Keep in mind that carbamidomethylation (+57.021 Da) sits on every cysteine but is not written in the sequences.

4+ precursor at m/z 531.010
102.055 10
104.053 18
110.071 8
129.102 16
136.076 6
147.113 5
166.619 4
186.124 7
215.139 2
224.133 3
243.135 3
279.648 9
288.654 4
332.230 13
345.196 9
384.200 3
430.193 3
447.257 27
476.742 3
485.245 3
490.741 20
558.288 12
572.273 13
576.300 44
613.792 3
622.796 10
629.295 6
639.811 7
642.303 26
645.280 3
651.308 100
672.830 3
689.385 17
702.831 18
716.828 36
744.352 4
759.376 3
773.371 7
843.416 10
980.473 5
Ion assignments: 102.055 [E immonium] | 104.053 [M immonium] | 110.071 [H immonium] | 129.102 [y1-H2O] | 136.076 [Y immonium] | 147.113 [y1] | 166.619 [y3++] | 186.124 [internal GK] | 215.139 [internal LE-CO] | 224.133 [y4++] | 243.135 [internal LE] | 279.648 [y5-H2O++] | 288.654 [y5++] | 332.230 [y3] | 345.196 [y6++] | 384.200 [b3] | 430.193 [internal EDGK] | 447.257 [y4] | 485.245 [b4] | 490.741 [b8++] | 558.288 [y5-H2O] | 572.273 [b9++] | 576.300 [y5] | 613.792 [b10-H2O++] | 622.796 [b10++] | 639.811 [y11++] | 642.303 [b11-H2O++] | 645.280 [b5] | 651.308 [b11++] | 689.385 [y6] | 716.828 [b12++] | 744.352 [b6] | 773.371 [b13++] | 843.416 [b7] | 980.473 [b8]
Putative peptide: (+42.01)-RGQTCVVHYTGMLEDGKK [0.99]
PTMs: acetylation on the N-terminus
Chemical formula: C89H145N27O29S2
Calculated mass: 2120.0143 Da
Intensity explained: 94%
Bonds covered: 14 of 17
Taxon: Homo sapiens
Measured neutral mass: 2120.011 Da
Order taken from the database: R1-Q3, G16-K17

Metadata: Organism: Homo sapiens. Peptides were produced with trypsin as the protease. How were the ions fragmented? By HCD.